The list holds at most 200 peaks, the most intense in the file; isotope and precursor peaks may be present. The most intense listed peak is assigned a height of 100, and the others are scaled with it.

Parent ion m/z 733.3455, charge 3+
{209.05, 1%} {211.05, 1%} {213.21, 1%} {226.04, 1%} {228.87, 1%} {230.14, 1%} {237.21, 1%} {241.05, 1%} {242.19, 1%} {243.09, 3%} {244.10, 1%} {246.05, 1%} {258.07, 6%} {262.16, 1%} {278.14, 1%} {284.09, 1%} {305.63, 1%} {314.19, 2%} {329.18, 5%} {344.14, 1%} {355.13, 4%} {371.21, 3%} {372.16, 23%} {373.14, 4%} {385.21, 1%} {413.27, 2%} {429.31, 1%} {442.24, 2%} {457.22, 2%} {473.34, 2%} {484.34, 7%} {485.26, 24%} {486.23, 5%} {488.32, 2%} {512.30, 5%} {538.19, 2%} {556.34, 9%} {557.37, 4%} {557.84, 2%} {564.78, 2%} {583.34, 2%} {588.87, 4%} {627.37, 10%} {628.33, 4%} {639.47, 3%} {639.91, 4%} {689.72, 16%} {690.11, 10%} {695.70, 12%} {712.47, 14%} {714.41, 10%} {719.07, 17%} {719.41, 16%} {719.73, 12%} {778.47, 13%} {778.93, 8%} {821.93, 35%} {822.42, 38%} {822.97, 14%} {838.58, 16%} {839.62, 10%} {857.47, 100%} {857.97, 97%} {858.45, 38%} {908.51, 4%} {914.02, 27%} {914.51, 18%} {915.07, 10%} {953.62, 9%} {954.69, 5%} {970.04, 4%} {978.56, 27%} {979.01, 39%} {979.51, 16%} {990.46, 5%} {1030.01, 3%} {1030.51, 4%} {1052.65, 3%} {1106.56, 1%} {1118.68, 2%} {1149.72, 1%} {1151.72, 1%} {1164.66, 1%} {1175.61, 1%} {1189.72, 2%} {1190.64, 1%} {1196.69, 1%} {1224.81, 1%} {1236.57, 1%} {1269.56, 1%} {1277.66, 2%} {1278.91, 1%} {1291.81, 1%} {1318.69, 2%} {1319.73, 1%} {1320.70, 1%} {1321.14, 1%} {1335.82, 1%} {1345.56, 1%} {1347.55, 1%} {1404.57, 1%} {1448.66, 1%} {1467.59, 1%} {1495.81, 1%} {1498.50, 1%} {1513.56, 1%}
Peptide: (+43.01)-AQEIASQNAQFMMNHAHVK, 85%
PTMs: carbamylation on the N-terminus
Calculated monoisotopic mass: 2197.0157 Da
Precursor error: -0.5 ppm
Explained intensity: 38%
Bond coverage: 9 of 18
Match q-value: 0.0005
Source protein: Peptidoglycan-associated lipoprotein (pal, A0A1E7YUL5)
Location: 97-115
Species: Acidithiobacillus caldus
Measured neutral mass: 2197.015 Da
Fragment ions:
y15++	857.47
y14++	821.93
y16++	914.02
y17++	978.56
b4+	485.26
b3+	372.16
y13++	778.47
y18+++	695.70
y12++	714.41
b5+	556.34
y8++	484.34
b4+ isotope	486.23
b3+ isotope	373.14
b3-NH3+	355.13
b16++	908.51
b5+ isotope	557.37
b2+	243.09
a4+	457.22

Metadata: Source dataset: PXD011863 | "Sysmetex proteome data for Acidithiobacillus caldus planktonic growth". The sample was obtained from Acidithiobacillus caldus. Digestion enzyme: trypsin. MS/MS acquired on LTQ Orbitrap Elite. MS2 resolution: low (0.5 m/z tolerance).